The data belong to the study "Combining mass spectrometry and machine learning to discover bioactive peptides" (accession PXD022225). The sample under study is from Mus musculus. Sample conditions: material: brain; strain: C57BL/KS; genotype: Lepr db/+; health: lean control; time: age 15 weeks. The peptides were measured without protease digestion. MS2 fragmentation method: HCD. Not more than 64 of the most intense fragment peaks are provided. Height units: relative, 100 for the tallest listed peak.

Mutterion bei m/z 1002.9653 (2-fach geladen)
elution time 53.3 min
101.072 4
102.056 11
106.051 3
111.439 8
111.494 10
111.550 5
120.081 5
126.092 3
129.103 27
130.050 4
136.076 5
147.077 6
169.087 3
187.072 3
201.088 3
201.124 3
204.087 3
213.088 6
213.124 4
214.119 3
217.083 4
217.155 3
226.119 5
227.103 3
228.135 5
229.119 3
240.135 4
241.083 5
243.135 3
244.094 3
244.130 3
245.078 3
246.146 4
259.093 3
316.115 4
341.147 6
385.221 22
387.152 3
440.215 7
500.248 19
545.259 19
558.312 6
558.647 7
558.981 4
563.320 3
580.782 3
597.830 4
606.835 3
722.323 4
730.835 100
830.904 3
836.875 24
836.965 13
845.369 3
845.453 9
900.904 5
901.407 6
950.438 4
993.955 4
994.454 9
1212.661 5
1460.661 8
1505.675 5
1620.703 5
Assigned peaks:
106.051 → y1 +S
545.259 → y5
845.369 → y9
1505.675 → y14
1620.703 → y15 +D
385.221 → b3 +RLD
500.248 → b4 +D
580.782 → b9^2+
1460.661 → b13
730.835 → b13^2+
836.875 → b15^2+ +PD
900.904 → b16^2+ +Q
950.438 → b17^2+ +V
722.323 → b13-NH3^2+
993.955 → prec-H2O^2+
994.454 → prec-NH3^2+
187.072 → int(EG)
201.124 → int(LD-CO)
213.088 → int(DP)
228.135 → int(QV)
229.119 → int(LD)
244.094 → int(DQ)
341.147 → int(PDQ)
440.215 → int(PDQV)
101.072 → immonium Q
102.056 → immonium E
120.081 → immonium F
901.407 → b16^2+ M+1
Hits:
1) RLDDRMPFEGAGDPDQVS, 90%
Formula: C83H129N25O31S | Cleavages seen: 7 of 17 | Source protein: VIP peptides (Vip, P32648) | Location: 36-53 | Protein's organism: Mus musculus | Order not fixed by the main ion series: R1-D3, R5-E9, G10-D13, P14-D15